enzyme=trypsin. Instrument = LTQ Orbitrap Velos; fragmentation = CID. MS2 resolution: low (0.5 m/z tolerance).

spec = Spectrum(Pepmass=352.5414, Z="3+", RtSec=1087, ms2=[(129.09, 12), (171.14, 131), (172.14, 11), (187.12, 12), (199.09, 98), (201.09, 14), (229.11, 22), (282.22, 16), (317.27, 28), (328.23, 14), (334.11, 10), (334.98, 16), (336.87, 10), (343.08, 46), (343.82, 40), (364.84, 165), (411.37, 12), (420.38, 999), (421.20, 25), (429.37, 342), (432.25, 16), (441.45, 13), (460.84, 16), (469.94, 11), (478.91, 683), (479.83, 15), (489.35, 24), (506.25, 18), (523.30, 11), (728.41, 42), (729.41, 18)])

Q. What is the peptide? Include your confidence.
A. VVEPAKDGIK (very high, 99%)

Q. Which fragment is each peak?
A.
mz,ion
317.27,y(3)
728.41,y(7)
364.84,y(7)^2
429.37,y(8)^2
478.91,y(9)^2
199.09,b(2)
420.38,y(8)-H2O^2
171.14,a(2)
729.41,y(7) 13C